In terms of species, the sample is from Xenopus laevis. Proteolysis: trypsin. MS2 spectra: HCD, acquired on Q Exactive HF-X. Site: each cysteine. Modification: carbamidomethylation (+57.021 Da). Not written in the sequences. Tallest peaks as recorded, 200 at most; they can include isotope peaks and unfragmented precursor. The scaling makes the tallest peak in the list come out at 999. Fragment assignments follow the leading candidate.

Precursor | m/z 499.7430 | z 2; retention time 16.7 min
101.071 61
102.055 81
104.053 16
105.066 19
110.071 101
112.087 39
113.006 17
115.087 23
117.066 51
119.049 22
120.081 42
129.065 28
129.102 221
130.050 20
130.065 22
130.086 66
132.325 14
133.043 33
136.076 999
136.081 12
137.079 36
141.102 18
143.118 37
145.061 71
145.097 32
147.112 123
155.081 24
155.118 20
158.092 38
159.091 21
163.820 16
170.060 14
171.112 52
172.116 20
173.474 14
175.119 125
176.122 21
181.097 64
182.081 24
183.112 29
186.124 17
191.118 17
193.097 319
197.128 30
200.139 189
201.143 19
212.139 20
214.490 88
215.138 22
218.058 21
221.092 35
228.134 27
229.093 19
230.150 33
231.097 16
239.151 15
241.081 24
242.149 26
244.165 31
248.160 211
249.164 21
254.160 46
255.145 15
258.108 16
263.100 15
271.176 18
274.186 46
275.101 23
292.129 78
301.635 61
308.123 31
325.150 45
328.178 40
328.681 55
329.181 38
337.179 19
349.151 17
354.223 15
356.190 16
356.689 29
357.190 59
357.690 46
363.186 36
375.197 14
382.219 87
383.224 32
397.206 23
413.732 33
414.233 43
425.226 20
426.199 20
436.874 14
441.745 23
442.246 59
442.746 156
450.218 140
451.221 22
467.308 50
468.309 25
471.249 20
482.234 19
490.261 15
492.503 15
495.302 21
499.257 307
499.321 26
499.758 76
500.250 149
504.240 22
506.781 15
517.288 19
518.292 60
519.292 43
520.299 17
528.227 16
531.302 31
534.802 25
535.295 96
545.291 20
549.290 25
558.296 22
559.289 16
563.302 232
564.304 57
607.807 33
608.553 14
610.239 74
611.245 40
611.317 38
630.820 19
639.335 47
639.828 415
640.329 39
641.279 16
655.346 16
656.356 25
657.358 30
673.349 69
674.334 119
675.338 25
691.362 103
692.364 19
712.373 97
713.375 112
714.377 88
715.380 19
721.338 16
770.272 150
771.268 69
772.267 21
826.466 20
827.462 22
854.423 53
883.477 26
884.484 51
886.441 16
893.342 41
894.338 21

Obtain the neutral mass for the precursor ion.
The value is 997.471 Da, the product of (m/z − 1.00728) and 2.

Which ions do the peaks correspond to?
immonium Q	101.07
a2	117.07
y1-H2O	129.10
y1-NH3	130.09
immonium Y	136.08
immonium Y iso1	137.08
b2	145.06
y1	147.11
y2-H2O	230.15
y2	248.16
y2 iso1	249.16
b3	308.12
int QLS	329.18
y6-H2O 2+	337.18
int GYQ	349.15
y3	363.19
y4	450.22
y4 iso1	451.22
y5-H2O	545.29
y5	563.30
y5 iso1	564.30
y6-H2O	673.35
y6-NH3	674.33
y6-NH3 iso1	675.34
y6	691.36
y6 iso1	692.36
y7	854.42

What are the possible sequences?
#1 SGYQLSDTK | confident, 99%
Likely interfering peptide: RPQITEEDESYK [z=3] - b2 254.16, b3 382.22, y3 397.21, b4 495.30, y5 641.28